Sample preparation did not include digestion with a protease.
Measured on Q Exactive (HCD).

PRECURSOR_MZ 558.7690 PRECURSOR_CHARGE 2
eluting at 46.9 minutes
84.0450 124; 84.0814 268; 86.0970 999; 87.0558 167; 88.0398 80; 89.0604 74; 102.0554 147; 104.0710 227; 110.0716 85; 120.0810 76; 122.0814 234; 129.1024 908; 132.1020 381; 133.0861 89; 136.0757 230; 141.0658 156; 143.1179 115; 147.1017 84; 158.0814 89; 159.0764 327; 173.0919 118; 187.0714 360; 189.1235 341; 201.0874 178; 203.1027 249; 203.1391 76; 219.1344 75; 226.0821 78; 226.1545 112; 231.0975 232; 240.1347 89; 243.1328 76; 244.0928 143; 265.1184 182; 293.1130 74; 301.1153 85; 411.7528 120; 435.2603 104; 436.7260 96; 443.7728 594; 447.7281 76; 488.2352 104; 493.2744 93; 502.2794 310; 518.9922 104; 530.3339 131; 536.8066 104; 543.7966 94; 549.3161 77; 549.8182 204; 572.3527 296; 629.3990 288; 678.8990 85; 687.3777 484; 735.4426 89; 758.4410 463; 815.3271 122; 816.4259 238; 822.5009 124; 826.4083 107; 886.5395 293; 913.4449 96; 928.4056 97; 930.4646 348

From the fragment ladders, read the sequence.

Precursor (2+) at m/z 558.7690: neutral mass 1115.523 Da.

y series, C-terminal end first, starting from the mass of water plus a proton (19.018):
y1 132.1020: +113.0842 = L/I
y2 189.1235: +57.0215 = G
y? 572.3527: +383.2292 = a stretch of undetermined residues
y? 687.3777: +115.0250 = D
y? 816.4259: +129.0482 = E
y? 930.4646: +114.0387 = N
Gap between the last y ion and the whole peptide (MH+): 186.07 = a gap that may be W, or A + D, or E + G (this step gives no order)

In the b series, reading runs from the N-terminus and begins at a proton (1.007):
b? 187.0714: +186.0641 = a gap that may be W, or A + D, or E + G (this step gives no order)
b? 301.1153: +114.0439 = N
b? 815.3271: +514.2118 = a stretch of undetermined residues
b? 928.4056: +113.0785 = L/I
What remains between the final b ion and the whole peptide (MH+, less water)? 170.11 = a gap that may be A + V, or G + L/I (this step gives no order)

Between the cleavages of b 815.3271 and y 572.3527, by the precursor mass: 270.14 = a gap that may be N + R (this step gives no order)

Combined: [186.0641 Da]NED[270.14 Da]LGL. These steps give only the mass of each gap. L = Leu or Ile.

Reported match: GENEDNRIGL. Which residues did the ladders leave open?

GE accounts for the 186.0641 gap (calc. 186.064).
NR accounts for the 270.14 gap (calc. 270.144).
The whole peptide comes to 1115.521 Da, against 1115.523 measured.

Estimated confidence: very strong
Interpreted peaks: 84.0450 = E-18 immonium, 86.0970 = L/I immonium, 87.0558 = N immonium, 88.0398 = D immonium, 102.0554 = E immonium, 132.1020 = y1, 159.0764 = a2, 187.0714 = b2, 189.1235 = y2, 301.1153 = b3, 572.3527 = y5, 687.3777 = y6, 815.3271 = b7, 816.4259 = y7, 913.4449 = y8-17, 928.4056 = b8, 930.4646 = y8
Probably mixed in: TEKEVERIL, 2+, precursor 558.82. Ions: 231.0975 = b2, 488.2352 = b4, 530.3339 = y4, 629.3990 = y5, 758.4410 = y6, 886.5395 = y7